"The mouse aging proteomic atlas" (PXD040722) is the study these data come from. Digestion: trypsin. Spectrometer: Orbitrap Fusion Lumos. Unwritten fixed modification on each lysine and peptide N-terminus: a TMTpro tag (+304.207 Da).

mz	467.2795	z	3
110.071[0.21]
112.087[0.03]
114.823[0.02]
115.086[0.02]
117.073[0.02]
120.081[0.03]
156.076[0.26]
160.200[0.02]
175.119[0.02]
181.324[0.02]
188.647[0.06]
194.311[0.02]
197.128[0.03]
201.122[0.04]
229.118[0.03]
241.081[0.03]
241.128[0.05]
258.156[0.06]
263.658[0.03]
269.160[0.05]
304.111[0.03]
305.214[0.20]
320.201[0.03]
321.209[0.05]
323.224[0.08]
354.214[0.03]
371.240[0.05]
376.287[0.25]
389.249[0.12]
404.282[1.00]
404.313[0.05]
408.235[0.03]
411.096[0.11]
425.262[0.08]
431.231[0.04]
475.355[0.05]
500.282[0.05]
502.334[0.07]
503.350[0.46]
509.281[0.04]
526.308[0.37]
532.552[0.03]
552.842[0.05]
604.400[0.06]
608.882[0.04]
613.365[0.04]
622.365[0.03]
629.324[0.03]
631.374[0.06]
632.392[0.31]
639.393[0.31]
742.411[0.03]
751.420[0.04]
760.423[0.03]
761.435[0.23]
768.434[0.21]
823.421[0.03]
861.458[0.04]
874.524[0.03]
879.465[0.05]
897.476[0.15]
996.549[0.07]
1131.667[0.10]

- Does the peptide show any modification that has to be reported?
  Negative.

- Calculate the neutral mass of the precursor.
  1398.817 Da, obtained as 3 × (m/z − 1.00728).

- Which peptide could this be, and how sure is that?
  VVEELTRIH
Estimated probability: 0.99

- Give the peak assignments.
  immonium H 110.07; immonium R-NH3 112.09; y1 156.08; VE-CO internal 201.12; VE internal 229.12; TR internal 258.16; y4²⁺ 263.66; y2 269.16; cleaved tag 305.21; y5²⁺ 320.20; LTR internal 371.24; a1 376.29; b1 404.28; y3-NH3 408.24; y3 425.26; a2 475.36; ELTR internal 500.28; b2 503.35; y4-NH3 509.28; y4 526.31; a3 604.40; y5-NH3 622.37; b3 632.39; y5 639.39; b4 761.44; y6 768.43; b5 874.52; y7-H2O 879.47; y7 897.48; y8 996.55; b7 1131.67

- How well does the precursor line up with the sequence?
  The theoretical m/z is 467.2791, which gives an error of +0.8 ppm.